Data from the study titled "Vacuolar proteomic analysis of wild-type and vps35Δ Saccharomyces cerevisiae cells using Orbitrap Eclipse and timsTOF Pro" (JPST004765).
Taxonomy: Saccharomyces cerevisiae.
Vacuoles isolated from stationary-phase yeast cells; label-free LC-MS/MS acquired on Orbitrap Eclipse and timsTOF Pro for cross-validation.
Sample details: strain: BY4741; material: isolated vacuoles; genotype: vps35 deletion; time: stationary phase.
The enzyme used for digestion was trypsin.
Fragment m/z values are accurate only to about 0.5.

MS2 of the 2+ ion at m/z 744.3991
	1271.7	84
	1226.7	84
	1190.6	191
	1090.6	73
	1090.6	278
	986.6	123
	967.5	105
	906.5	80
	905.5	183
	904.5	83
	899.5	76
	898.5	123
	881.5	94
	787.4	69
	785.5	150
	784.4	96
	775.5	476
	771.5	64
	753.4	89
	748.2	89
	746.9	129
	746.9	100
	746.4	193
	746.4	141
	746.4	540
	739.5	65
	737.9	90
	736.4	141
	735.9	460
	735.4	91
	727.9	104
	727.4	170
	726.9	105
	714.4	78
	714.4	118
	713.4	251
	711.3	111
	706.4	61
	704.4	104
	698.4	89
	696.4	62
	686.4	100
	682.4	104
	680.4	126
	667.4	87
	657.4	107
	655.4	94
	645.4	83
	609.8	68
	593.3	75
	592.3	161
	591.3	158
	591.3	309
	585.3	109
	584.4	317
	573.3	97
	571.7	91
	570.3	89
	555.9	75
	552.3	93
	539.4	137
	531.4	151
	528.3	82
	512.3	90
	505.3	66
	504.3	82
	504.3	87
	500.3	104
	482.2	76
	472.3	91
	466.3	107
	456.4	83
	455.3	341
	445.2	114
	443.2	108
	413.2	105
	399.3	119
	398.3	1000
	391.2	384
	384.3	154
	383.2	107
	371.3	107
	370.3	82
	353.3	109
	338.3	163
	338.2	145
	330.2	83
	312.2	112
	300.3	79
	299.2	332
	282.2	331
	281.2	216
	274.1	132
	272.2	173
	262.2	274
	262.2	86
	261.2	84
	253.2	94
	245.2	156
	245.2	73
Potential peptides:
- KAVVGEEALSIEDK - confident
Formula: C64H110N16O24; Calculated mass: 1486.7879 Da; Matched intensity: 43%; Bond coverage: 11 of 13; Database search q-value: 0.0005; Observed mass: 1486.784 Da; Stretches of unproven order: A2-V3, D13-K14
Marked peaks:
398.3 → b4
775.5 → y7
391.2 → y3
455.3 → b5
299.2 → b3
282.2 → b3-NH3
584.4 → b6
591.3 → y5
1090.6 → y10
262.2 → y2
713.4 → b7
281.2 → b3-H2O
680.4 → y13++
399.3 → b4 iso1
714.4 → b7 iso1
585.3 → b6 iso1
967.5 → b10-NH3
704.4 → y6
686.4 → y6-H2O
573.3 → y5-H2O
784.4 → b8
735.4 → precursor-H2O++
504.3 → y4
1226.7 → b12
1271.7 → y12-NH3
456.4 → b5 iso1
904.5 → y8
370.3 → a4
245.2 → y2-NH3
696.4 → b7-NH3